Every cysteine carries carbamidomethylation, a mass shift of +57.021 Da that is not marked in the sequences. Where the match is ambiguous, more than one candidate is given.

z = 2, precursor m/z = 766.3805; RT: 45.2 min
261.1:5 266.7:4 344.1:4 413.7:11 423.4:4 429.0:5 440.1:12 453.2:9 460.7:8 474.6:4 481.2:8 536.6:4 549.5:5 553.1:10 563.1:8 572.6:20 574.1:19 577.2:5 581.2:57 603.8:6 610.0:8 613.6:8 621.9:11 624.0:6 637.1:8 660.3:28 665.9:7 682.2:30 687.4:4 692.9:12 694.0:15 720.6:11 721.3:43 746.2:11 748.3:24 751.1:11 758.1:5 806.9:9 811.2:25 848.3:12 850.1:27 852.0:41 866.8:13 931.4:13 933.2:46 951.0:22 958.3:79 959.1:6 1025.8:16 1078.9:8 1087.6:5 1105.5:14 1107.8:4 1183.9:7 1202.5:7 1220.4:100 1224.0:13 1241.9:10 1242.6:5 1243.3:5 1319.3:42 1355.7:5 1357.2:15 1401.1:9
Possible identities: {"VLVDFFETGAYDR": "99%"}
Chemical formula: C71H102N16O22; Calculated monoisotopic mass: 1530.7355 Da; Precursor mass error: +7.2 ppm; Cleavages seen: 9 of 12; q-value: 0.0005; Protein's organism: Trichococcus patagoniensis; Precursor neutral mass: 1530.746 Da
Matched peaks:
| m/z | ion |
|---|---|
| 453.2 | y3 |
| 553.1 | y9++ |
| 563.1 | y5-H2O |
| 574.1 | b5 |
| 581.2 | y5 |
| 660.3 | y11++ |
| 682.2 | y6 |
| 721.3 | b6 |
| 811.2 | y7 |
| 850.1 | b7 |
| 933.2 | b8-H2O |
| 958.3 | y8 |
| 959.1 | y8 iso1 |
| 1105.5 | y9 |
| 1202.5 | y10-H2O |
| 1220.4 | y10 |
| 1242.6 | b11 |
| 1319.3 | y11 |

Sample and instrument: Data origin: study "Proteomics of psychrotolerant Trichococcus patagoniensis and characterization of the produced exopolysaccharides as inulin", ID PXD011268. The sample material stems from Trichococcus patagoniensis. For digestion, trypsin was used. Tandem mass spectra were obtained on LTQ Orbitrap by means of CID fragmentation. Fragment tolerance: 0.5 m/z.